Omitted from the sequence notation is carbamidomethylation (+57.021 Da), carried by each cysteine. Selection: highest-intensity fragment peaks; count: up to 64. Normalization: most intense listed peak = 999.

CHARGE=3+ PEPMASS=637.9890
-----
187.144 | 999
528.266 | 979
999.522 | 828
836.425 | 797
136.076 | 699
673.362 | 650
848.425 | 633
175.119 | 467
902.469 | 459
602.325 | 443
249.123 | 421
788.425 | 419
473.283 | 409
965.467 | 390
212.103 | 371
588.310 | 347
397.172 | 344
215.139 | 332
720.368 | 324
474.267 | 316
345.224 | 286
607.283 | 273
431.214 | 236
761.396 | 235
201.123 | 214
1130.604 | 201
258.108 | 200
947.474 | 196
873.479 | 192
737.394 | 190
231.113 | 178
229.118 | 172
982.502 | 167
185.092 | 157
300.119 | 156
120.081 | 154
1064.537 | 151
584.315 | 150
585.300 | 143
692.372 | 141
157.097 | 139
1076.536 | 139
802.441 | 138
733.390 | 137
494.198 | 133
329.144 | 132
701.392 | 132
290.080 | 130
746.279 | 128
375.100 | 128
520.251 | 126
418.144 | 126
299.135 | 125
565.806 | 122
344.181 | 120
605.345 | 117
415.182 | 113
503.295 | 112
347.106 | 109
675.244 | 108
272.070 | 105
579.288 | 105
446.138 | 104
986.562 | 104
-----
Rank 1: SPDGHLLQVEYAQEAVR - 0.99
Monoisotopic mass: 1910.9486 Da
Cleavages seen: 13 of 16
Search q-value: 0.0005
Termini: one end was not made by the enzyme
What each peak is: imm Y at 136.076 | a2 at 157.097 | y1 at 175.119 | b2 at 185.092 | b3 at 300.119 | internal-AQE at 329.144 | y3 at 345.224 | y4 at 474.267 | b5 at 494.198 | internal-PDGHL at 520.251 | a6 at 579.288 | y5-18 at 584.315 | y5-17 at 585.300 | y5 at 602.325 | b6 at 607.283 | y6 at 673.362 | a7 at 692.372 | b7 at 720.368 | y7 at 836.425 | b8 at 848.425 | y8 at 965.467 | y9 at 1064.537 | b10 at 1076.536

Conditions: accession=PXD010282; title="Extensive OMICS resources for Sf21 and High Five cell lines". Species in the dataset: Spodoptera frugiperda and Trichoplusia ni. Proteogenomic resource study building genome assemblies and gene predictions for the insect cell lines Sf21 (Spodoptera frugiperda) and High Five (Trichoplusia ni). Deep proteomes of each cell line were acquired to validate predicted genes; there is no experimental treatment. Recorded for this sample: strain: Sf21; material: cells; extract: tryptic peptides, high pH reversed-phase prefractionated; method: MaxQuant Andromeda peak list, HCD FTMS. Enzyme: trypsin. These are deconvoluted peaks, so an ion of higher charge, the precursor included, can appear at its 1+ m/z.